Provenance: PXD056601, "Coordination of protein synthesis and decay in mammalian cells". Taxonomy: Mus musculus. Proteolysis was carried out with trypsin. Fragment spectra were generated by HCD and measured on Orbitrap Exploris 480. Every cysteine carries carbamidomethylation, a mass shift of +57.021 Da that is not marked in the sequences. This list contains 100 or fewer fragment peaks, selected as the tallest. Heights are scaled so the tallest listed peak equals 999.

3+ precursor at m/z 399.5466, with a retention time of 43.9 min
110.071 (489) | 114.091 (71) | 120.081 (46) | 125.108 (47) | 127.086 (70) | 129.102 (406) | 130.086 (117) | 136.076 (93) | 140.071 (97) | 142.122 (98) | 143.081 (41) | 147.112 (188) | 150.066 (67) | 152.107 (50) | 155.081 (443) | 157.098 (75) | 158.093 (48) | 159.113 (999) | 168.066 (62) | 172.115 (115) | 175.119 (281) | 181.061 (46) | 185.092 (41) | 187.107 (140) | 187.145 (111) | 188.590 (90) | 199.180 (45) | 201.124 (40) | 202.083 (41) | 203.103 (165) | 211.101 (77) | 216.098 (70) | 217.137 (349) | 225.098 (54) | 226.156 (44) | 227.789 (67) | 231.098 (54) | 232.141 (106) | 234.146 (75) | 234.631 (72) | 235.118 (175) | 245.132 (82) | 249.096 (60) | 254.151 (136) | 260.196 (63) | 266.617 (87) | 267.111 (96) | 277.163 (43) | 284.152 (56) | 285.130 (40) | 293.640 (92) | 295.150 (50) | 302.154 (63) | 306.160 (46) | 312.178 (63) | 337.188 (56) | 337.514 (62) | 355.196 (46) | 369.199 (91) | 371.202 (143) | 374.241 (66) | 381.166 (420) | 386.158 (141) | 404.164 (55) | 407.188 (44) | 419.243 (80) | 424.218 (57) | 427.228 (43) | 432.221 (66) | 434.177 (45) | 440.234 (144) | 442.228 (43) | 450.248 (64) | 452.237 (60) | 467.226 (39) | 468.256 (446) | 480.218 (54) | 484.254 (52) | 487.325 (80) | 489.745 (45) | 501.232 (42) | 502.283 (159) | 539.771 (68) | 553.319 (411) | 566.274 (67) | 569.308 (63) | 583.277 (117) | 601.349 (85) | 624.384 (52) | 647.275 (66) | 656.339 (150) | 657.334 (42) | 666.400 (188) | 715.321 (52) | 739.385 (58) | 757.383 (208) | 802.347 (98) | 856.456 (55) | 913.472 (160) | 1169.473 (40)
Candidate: SVPGVTSTPHSK
How sure: 99%
Chemical formula: C51H85N15O18
Calculated mass: 1195.6197 Da
Bonds covered: 10 of 11
From protein: PALM2-AKAP2 fusion protein (Pakap, O54931)
Organism: Mus musculus
Matched peaks: 110.071: imm. H, 129.102: y1-18, 130.086: y1-17, 147.112: y1, 159.113: a2, 187.107: b2, 234.146: y2, 234.631: y4(2+), 254.151: VPG internal, 337.514: y10(3+), 355.196: PGVT internal, 371.202: y3, 442.228: PGVTS internal, 450.248: y4-18, 468.256: y4, 569.308: y5, 656.339: y6, 739.385: y7-18, 757.383: y7, 856.456: y8, 913.472: y9